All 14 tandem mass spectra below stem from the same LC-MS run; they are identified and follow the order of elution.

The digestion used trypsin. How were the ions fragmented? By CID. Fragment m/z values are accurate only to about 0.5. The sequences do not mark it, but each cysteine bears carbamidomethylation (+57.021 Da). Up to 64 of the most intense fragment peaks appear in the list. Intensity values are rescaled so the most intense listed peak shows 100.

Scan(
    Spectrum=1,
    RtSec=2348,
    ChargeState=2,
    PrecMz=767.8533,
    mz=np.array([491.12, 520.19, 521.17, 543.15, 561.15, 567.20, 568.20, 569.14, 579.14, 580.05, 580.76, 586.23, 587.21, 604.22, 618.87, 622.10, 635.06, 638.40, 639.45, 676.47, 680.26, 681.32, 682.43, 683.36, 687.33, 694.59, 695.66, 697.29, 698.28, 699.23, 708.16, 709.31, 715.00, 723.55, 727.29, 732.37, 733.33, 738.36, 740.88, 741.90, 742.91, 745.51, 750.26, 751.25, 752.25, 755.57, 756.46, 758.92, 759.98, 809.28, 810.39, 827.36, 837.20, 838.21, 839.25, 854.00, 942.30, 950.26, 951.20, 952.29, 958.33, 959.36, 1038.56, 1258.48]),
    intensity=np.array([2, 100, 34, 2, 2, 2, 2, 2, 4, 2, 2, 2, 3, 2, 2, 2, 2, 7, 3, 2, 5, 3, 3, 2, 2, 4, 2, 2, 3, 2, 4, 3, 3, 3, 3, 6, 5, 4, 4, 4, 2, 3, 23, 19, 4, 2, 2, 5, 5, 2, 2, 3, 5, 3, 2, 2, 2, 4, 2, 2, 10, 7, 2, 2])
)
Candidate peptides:
* EKVEVIEGGDAMEE (confidence 0.90)
Bond coverage: 3 of 13
Precursor neutral mass: 1533.692 Da
Labelled peaks: 567.20 b(5)-H2O+ | 680.26 b(6)-H2O+ | 698.28 b(6)+ | 708.16 y(7)+ | 709.31 y(7)+ M+1 | 809.28 b(7)-H2O+ | 827.36 b(7)+ | 837.20 y(8)+ | 838.21 y(8)+ M+1 | 950.26 y(9)+ | 951.20 y(9)+ M+1

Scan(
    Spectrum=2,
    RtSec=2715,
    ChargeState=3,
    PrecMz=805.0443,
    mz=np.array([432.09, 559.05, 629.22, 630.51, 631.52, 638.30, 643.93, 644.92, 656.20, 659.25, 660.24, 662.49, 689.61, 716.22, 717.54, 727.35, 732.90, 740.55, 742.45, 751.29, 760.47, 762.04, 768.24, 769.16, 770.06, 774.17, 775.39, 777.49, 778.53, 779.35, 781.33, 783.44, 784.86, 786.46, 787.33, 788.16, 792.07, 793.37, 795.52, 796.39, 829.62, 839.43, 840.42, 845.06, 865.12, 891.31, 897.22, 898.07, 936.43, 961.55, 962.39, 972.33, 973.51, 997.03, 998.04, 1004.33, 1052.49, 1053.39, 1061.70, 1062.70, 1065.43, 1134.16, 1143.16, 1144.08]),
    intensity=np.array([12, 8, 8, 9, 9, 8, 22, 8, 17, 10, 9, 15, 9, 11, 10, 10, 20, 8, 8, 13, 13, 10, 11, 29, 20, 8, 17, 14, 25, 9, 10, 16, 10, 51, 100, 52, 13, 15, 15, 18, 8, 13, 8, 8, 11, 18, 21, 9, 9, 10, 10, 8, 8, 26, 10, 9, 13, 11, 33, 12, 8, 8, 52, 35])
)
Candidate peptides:
* KYEAEDQDVSMLLSEQDREK (confidence 0.99)
Bond coverage: 10 of 19
Precursor neutral mass: 2412.111 Da
Labelled peaks: 432.09 y(3)+ | 762.04 b(13)++ | 775.39 y(13)++ | 786.46 y(6)-H2O+ | 787.33 y(6)-NH3+ | 788.16 y(6)-NH3+ M+1 | 839.43 y(14)++ | 891.31 y(7)+ | 897.22 y(15)++ | 961.55 y(16)++ | 962.39 b(8)-NH3+ | 997.03 y(17)++ | 1004.33 y(8)+ | 1061.70 y(18)++ | 1134.16 b(19)++ or y(19)-H2O++ | 1143.16 y(19)++

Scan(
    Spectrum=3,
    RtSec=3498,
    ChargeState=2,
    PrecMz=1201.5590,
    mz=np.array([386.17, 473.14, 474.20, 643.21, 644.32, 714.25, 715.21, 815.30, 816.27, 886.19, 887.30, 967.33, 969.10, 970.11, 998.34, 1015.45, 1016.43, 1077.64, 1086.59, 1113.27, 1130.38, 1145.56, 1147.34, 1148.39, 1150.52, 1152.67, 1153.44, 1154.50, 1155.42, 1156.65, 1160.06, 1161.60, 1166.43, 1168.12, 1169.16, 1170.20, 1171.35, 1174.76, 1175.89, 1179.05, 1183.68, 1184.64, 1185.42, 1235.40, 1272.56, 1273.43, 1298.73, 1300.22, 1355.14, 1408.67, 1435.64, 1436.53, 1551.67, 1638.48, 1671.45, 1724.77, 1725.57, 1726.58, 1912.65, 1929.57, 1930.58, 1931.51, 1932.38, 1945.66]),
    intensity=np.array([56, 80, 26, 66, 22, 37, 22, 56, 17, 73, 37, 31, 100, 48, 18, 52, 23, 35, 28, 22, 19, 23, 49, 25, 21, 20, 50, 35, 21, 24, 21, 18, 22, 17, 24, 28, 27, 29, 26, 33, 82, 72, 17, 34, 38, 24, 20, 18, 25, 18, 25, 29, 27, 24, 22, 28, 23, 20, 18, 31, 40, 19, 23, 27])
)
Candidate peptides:
* TENIGYSSDYGSLEATAGLSPGGR (confidence 0.90)
Bond coverage: 11 of 23
Precursor neutral mass: 2401.103 Da
Labelled peaks: 386.17 y(4)+ | 473.14 y(5)+ | 474.20 y(5)+ M+1 | 643.21 y(7)+ | 644.32 y(7)+ M+1 | 714.25 y(8)+ | 715.21 y(8)+ M+1 | 815.30 y(9)+ | 816.27 y(9)+ M+1 | 886.19 y(10)+ | 887.30 y(10)+ M+1 | 967.33 b(9)+ | 998.34 y(11)-NH3+ | 1015.45 y(11)+ | 1016.43 y(11)+ M+1 | 1086.59 y(22)++ | 1113.27 b(10)-NH3+ | 1130.38 b(10)+ | 1170.20 b(11)-NH3+ | 1272.56 y(14)+ | 1273.43 y(14)+ M+1 | 1435.64 y(15)+ | 1724.77 y(18)+ | 1912.65 b(19)-NH3+

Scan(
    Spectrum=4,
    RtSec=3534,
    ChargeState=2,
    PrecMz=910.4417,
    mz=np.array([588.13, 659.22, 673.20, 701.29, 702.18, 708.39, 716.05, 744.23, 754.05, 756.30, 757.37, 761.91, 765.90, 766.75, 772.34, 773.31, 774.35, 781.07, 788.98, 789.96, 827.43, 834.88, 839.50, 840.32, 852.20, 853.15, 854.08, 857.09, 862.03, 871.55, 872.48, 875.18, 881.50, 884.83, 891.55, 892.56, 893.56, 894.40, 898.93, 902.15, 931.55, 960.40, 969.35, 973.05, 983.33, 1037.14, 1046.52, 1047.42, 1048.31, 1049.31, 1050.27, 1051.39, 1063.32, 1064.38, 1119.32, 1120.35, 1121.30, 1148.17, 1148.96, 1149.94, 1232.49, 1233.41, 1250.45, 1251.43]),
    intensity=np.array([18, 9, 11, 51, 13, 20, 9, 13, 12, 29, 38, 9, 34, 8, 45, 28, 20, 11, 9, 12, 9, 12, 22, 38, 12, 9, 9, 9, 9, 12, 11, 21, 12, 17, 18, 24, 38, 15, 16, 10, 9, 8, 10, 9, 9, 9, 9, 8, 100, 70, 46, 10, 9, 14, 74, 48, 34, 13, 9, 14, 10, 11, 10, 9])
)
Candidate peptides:
* M(ox)VVELIAPVACEEGMR (confidence 0.90)
Bond coverage: 5 of 15
Precursor neutral mass: 1818.869 Da
Labelled peaks: 588.13 b(5)+ | 673.20 y(12)++ or a(6)+ | 701.29 b(6)+ | 702.18 b(6)+ M+1 | 772.34 b(7)+ | 773.31 b(7)+ M+1 | 781.07 y(6)+ | 852.20 y(7)+ | 1048.31 y(9)+ | 1049.31 y(9)+ M+1 | 1119.32 y(10)+ | 1120.35 y(10)+ M+1 | 1232.49 y(11)+

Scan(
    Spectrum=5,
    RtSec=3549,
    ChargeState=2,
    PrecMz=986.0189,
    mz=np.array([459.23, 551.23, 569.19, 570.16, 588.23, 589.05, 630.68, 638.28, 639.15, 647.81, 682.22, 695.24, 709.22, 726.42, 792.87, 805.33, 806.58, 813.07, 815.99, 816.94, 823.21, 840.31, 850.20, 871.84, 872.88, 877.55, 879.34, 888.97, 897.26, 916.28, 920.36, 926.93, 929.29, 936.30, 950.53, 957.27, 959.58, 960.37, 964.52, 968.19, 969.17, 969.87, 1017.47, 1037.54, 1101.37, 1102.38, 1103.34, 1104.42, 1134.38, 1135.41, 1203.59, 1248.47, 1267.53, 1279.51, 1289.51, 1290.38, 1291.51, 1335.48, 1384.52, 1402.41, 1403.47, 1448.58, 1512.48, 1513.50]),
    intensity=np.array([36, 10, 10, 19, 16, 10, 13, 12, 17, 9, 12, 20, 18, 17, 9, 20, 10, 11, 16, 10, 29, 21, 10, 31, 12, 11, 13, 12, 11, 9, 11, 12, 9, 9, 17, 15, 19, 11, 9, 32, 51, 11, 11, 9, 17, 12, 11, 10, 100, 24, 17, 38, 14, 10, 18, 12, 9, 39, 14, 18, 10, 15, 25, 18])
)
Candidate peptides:
* TPTIGVLSTGDELVEPNTK (confidence 0.90)
Bond coverage: 6 of 18
Precursor neutral mass: 1970.023 Da
Labelled peaks: 459.23 y(4)+ | 551.23 b(6)-H2O+ or y(10)++ | 569.19 b(6)+ | 570.16 y(5)-H2O+ | 588.23 y(5)+ | 682.22 b(7)+ | 929.29 y(8)+ | 1101.37 y(10)+ | 1102.38 y(10)+ M+1 | 1289.51 y(12)+ | 1290.38 y(12)+ M+1 | 1402.41 y(13)+ | 1403.47 y(13)+ M+1 | 1512.48 b(15)+ | 1513.50 b(15)+ M+1

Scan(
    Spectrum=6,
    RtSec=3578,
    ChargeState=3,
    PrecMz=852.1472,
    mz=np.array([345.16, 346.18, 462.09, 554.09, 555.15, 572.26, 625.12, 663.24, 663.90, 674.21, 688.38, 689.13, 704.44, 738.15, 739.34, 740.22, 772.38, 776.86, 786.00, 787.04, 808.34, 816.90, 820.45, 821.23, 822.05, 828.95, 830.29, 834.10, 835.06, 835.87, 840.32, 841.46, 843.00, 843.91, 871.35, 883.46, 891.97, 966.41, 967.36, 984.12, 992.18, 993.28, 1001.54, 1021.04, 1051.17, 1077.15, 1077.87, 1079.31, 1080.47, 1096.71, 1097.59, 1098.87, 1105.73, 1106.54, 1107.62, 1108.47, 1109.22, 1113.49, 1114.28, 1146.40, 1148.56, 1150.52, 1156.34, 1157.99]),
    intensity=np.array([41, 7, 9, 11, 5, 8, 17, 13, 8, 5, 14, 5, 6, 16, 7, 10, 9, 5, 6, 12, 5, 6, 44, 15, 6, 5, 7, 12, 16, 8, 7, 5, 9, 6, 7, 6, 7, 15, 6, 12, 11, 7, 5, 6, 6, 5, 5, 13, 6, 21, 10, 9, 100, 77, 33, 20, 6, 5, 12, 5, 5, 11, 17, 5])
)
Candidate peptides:
* AVGLPAKPGSTIGSGNYIVTVGLGTPK (confidence 0.90)
Bond coverage: 7 of 26
Precursor neutral mass: 2553.420 Da
Labelled peaks: 345.16 y(3)+ | 572.26 y(6)+ | 704.44 b(16)++ | 772.38 y(8)+ | 786.00 b(17)++ | 891.97 b(19)++ | 992.18 b(21)++ | 1077.15 b(23)++ | 1096.71 b(24)-H2O++ | 1105.73 b(24)++ | 1156.34 b(25)++

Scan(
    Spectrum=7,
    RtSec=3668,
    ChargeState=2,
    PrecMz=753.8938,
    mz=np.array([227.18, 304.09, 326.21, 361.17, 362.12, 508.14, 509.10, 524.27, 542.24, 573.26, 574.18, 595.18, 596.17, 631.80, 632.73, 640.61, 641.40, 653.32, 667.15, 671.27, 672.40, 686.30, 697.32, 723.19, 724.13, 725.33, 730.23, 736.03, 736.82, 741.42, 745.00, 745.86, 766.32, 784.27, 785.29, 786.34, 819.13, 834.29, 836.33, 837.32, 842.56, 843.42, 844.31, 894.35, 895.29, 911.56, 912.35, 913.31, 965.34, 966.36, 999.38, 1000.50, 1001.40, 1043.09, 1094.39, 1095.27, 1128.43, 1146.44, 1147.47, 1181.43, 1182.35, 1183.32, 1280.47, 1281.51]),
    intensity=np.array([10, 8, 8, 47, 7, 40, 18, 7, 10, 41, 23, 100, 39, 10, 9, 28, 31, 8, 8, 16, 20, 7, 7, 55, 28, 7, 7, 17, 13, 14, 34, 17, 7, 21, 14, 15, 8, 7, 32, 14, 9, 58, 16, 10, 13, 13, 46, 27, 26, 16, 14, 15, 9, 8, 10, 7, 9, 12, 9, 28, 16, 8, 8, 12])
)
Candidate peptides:
* LLVSEELQSFGER (confidence 0.99)
Bond coverage: 11 of 12
Precursor neutral mass: 1505.773 Da
Labelled peaks: 227.18 b(2)+ | 304.09 y(2)+ | 326.21 b(3)+ | 361.17 y(3)+ | 508.14 y(4)+ | 509.10 y(4)+ M+1 | 524.27 b(5)-H2O+ | 542.24 b(5)+ | 595.18 y(5)+ | 596.17 y(5)+ M+1 | 640.61 y(11)++ | 653.32 b(6)-H2O+ | 671.27 b(6)+ | 697.32 y(12)++ | 723.19 y(6)+ | 724.13 y(6)+ M+1 | 745.00 precursor-H2O++ | 766.32 b(7)-H2O+ | 784.27 b(7)+ | 836.33 y(7)+ | 837.32 y(7)+ M+1 | 894.35 b(8)-H2O+ | 895.29 b(8)-NH3+ | 912.35 b(8)+ | 913.31 b(8)+ M+1 | 965.34 y(8)+ | 966.36 y(8)+ M+1 | 999.38 b(9)+ | 1094.39 y(9)+ | 1095.27 y(9)+ M+1 | 1128.43 b(10)-H2O+ | 1146.44 b(10)+ | 1147.47 b(10)+ M+1 | 1181.43 y(10)+ | 1182.35 y(10)+ M+1 | 1280.47 y(11)+

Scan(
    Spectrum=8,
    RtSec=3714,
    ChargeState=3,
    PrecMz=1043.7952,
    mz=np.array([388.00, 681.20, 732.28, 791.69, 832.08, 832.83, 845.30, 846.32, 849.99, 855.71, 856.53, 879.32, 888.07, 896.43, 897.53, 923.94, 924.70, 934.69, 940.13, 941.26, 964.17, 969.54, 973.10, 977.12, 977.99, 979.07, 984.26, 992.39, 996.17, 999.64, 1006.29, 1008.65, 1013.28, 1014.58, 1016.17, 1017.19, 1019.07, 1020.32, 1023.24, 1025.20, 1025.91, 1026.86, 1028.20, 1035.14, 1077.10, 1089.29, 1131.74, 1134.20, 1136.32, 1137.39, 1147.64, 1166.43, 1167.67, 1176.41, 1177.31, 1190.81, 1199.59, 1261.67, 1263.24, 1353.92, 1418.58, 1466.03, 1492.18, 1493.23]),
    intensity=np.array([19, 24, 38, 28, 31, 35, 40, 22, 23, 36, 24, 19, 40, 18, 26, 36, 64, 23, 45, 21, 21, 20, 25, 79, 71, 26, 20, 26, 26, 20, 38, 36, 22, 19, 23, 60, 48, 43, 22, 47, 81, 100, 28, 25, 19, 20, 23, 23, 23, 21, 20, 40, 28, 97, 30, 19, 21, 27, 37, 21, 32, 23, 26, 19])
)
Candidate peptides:
* AGACSTCAGQLVSGEVDQSDGSFLDDNQIK (confidence 0.90)
Bond coverage: 14 of 29
Precursor neutral mass: 3128.364 Da
Labelled peaks: 388.00 y(3)+ | 732.28 y(6)+ | 832.83 b(17)++ | 845.30 y(7)+ | 846.32 y(7)+ M+1 | 896.43 b(18)++ or y(16)-H2O++ | 940.13 b(19)++ | 964.17 b(10)+ | 977.12 y(18)++ | 992.39 y(8)+ | 1025.91 b(21)++ | 1026.86 y(19)++ | 1136.32 y(10)+ | 1147.64 y(21)++ | 1176.41 b(12)+ or y(22)++ | 1199.59 b(24)++ | 1263.24 b(13)+ | 1466.03 y(27)++ | 1492.18 b(29)++ or y(28)-H2O++

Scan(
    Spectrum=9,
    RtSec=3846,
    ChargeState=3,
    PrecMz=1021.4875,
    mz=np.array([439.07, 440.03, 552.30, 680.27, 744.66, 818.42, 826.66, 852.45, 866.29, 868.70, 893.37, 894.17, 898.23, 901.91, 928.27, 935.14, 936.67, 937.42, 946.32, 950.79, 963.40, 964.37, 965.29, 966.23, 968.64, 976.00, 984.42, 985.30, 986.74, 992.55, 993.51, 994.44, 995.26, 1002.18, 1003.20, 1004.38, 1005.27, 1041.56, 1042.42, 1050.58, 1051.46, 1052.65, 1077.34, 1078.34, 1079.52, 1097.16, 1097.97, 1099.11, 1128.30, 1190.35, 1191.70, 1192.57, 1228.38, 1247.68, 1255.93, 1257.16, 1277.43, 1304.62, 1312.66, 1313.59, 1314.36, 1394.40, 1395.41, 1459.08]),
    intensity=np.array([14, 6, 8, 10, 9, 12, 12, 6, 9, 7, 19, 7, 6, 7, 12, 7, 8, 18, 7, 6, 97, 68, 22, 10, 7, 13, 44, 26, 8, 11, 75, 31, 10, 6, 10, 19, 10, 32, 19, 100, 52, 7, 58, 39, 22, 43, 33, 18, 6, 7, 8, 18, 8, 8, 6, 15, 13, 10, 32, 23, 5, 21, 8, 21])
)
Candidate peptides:
* SSHLPVTEYDVALDEESLNPGEQIYEK (confidence 0.90)
Bond coverage: 11 of 26
Precursor neutral mass: 3061.441 Da
Labelled peaks: 439.07 y(3)+ | 440.03 y(3)+ M+1 | 552.30 y(4)+ | 680.27 y(5)+ | 866.29 y(7)+ | 893.37 b(16)++ | 937.42 b(17)++ | 946.32 y(8)-NH3+ | 963.40 y(8)+ | 964.37 y(8)+ M+1 | 984.42 b(18)-H2O++ | 992.55 y(26)+++ | 993.51 b(18)++ | 1041.56 b(19)-H2O++ | 1050.58 b(19)++ | 1077.34 y(9)+ | 1078.34 y(9)+ M+1 | 1255.93 b(23)++ | 1277.43 y(11)+ | 1312.66 b(24)++ | 1394.40 b(25)++ | 1459.08 b(26)++

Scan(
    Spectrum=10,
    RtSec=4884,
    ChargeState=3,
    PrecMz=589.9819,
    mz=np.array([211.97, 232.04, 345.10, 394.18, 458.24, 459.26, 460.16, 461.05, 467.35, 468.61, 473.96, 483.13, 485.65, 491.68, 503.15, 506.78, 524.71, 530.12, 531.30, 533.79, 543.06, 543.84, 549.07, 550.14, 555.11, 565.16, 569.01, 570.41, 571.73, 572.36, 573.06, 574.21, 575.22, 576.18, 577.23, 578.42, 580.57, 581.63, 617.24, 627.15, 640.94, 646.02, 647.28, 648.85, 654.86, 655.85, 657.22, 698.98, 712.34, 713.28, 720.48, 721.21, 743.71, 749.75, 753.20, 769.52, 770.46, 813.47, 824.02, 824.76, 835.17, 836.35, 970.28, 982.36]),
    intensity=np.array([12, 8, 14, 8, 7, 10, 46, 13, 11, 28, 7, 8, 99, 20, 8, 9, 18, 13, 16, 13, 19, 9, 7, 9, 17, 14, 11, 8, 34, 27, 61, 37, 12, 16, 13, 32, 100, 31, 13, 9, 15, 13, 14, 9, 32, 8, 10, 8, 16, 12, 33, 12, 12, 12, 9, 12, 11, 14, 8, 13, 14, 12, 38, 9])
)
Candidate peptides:
* TDKLQSLFDFIDIGR (confidence 0.99)
Bond coverage: 7 of 14
Precursor neutral mass: 1766.924 Da
Labelled peaks: 232.04 y(2)+ | 345.10 y(3)+ or b(3)+ | 394.18 b(7)++ | 458.24 b(4)+ | 460.16 y(4)+ | 461.05 y(4)+ M+1 | 467.35 b(8)++ | 491.68 y(8)++ | 524.71 b(9)++ | 573.06 y(5)+ | 654.86 b(11)++ | 712.34 y(12)++ or b(12)++ | 720.48 y(6)+ | 982.36 y(8)+

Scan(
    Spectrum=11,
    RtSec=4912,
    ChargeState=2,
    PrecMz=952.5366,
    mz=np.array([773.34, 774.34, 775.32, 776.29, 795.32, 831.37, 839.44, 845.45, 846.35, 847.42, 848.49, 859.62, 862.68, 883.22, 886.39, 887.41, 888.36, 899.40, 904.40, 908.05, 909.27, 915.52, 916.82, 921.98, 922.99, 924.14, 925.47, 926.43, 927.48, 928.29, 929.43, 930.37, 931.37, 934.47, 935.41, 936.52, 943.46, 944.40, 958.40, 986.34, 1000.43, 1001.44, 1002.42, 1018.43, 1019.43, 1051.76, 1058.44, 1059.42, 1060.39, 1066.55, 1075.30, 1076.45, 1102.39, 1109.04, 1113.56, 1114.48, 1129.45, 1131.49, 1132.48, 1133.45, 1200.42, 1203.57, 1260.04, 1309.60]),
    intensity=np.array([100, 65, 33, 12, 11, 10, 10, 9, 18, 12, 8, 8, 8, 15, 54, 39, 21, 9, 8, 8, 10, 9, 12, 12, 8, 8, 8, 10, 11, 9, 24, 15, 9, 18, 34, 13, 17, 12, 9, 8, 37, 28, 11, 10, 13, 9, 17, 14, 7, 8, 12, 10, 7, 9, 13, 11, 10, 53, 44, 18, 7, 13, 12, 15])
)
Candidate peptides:
* YAVVSAIAATAIPSLVMAR (confidence 0.90)
Bond coverage: 4 of 18
Precursor neutral mass: 1903.059 Da
Labelled peaks: 773.34 y(7)+ | 774.34 y(7)+ M+1 | 846.35 b(9)+ | 847.42 b(9)+ M+1 | 886.39 y(8)+ | 887.41 y(8)+ M+1 | 929.43 b(10)-H2O+ | 930.37 b(10)-H2O+ M+1 | 943.46 precursor-H2O++ | 1000.43 b(11)-H2O+ | 1001.44 b(11)-H2O+ M+1 | 1018.43 b(11)+ | 1058.44 y(10)+ | 1113.56 b(12)-H2O+ | 1114.48 b(12)-H2O+ M+1 | 1129.45 y(11)+ | 1131.49 b(12)+ | 1132.48 b(12)+ M+1

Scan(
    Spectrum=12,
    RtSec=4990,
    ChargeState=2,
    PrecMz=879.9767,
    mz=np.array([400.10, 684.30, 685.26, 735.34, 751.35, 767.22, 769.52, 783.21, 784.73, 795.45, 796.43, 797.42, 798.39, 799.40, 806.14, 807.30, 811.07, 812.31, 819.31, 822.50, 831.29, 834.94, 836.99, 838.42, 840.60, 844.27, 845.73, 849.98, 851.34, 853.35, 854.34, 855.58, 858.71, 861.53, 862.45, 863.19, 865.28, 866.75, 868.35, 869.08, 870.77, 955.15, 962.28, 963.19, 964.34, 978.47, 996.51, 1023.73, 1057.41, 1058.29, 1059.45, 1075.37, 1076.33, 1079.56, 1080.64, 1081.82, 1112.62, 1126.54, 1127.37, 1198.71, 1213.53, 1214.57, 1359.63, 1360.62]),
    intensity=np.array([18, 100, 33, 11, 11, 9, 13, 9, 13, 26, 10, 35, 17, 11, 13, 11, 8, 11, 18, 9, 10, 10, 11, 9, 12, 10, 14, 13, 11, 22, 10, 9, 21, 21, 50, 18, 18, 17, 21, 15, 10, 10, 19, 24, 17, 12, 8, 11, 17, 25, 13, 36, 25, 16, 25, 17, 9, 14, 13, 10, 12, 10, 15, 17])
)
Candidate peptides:
* NWVFTDQALPVDLLK (confidence 0.90)
Bond coverage: 5 of 14
Precursor neutral mass: 1757.939 Da
Labelled peaks: 400.10 b(3)+ | 684.30 y(6)+ | 685.26 y(6)+ M+1 | 797.42 y(7)+ | 798.39 y(7)+ M+1 | 868.35 y(8)+ | 870.77 precursor-H2O++ | 962.28 b(8)+ | 978.47 y(9)-H2O+ | 996.51 y(9)+ | 1057.41 b(9)-H2O+ | 1075.37 b(9)+ | 1076.33 b(9)+ M+1 | 1359.63 y(12)+

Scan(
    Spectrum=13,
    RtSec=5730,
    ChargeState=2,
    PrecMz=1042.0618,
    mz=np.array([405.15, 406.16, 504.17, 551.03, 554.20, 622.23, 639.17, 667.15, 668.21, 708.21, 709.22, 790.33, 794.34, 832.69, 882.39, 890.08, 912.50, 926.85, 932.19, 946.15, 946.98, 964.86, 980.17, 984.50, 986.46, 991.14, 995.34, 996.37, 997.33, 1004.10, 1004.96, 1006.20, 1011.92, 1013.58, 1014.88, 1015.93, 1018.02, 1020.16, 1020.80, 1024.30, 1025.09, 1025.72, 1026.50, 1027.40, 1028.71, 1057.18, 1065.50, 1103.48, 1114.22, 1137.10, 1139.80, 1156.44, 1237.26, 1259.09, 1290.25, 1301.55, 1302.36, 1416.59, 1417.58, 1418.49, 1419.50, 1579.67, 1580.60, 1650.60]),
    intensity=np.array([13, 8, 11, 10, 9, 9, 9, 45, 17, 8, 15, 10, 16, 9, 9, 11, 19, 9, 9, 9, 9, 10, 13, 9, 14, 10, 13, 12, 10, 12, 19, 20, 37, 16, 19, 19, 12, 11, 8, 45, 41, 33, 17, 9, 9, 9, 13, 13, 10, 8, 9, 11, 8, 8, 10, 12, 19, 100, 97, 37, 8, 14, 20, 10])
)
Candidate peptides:
* VGYIAYPSEVDGFLAQLLK (confidence 0.90)
Bond coverage: 5 of 18
Precursor neutral mass: 2082.109 Da
Labelled peaks: 405.15 a(4)+ | 504.17 b(5)+ | 554.20 y(5)-H2O+ | 639.17 a(6)+ | 667.15 b(6)+ | 668.21 b(6)+ M+1 | 790.33 y(14)++ | 882.39 y(16)++ | 986.46 y(9)-H2O+ | 1103.48 y(10)+ | 1301.55 y(12)-H2O+ | 1416.59 y(13)+ | 1417.58 y(13)+ M+1 | 1579.67 y(14)+ | 1650.60 y(15)+

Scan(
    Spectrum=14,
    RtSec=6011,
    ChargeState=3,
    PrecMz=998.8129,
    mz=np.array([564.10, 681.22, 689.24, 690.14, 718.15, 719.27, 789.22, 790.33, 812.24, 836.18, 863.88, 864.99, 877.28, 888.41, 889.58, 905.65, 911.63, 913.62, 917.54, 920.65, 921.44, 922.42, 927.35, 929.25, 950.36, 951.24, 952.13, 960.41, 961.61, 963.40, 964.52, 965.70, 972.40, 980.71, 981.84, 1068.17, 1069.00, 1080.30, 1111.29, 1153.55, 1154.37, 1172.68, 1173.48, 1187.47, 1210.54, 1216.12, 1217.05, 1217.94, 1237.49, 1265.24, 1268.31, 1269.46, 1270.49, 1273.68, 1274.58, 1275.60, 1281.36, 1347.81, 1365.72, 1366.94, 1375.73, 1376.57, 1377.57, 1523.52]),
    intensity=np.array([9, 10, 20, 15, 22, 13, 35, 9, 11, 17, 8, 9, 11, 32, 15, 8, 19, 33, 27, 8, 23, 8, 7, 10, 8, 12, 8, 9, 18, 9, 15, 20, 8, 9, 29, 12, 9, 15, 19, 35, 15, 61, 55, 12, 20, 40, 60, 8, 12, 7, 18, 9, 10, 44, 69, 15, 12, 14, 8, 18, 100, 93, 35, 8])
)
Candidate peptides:
* LMGFDSPIFNALAHVLDSDDFPSSGVDK (confidence 0.90)
Bond coverage: 9 of 27
Precursor neutral mass: 2993.417 Da
Labelled peaks: 564.10 b(5)+ | 689.24 y(7)+ | 836.18 y(8)+ | 863.88 b(16)++ | 917.54 y(26)+++ | 921.44 b(17)++ | 951.24 y(9)+ | 952.13 y(9)+ M+1 | 1080.30 b(20)++ | 1153.55 y(11)+ or b(21)++ | 1172.68 y(22)++ | 1216.12 y(23)++ | 1268.31 y(12)+ | 1269.46 y(12)+ M+1 | 1273.68 y(24)++ | 1375.73 y(26)++